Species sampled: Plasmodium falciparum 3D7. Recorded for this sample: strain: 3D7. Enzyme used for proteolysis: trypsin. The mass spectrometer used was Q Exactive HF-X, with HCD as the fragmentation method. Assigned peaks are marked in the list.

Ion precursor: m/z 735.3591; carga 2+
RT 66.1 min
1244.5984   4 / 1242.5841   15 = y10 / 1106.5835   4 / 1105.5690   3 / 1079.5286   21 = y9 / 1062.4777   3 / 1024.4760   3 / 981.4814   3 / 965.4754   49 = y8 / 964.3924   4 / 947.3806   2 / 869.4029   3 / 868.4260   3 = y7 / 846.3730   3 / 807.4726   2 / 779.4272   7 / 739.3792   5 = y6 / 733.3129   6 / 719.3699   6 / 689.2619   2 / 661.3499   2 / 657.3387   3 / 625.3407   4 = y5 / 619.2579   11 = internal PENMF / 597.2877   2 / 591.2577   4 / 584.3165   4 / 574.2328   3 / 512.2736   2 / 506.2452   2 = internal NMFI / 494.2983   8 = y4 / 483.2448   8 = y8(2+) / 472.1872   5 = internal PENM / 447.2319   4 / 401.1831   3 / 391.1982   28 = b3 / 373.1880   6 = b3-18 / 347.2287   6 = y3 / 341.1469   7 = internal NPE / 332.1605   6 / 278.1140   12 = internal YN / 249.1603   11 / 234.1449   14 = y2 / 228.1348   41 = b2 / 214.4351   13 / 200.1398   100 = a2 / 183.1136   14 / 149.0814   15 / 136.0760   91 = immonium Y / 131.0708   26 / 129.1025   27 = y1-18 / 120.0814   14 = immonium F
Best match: NLYNPENMFISK
Match confidence: 99%
Formula: C66H100N16O20S
Error: +1.1 ppm
From protein: Tubulin gamma chain (PF3D7_0803700, Q8IAN7)
Location: 84-95
Organism: Plasmodium falciparum
Precursor neutral mass: 1468.704 Da
Stretches of unproven order: N1-L2, S11-K12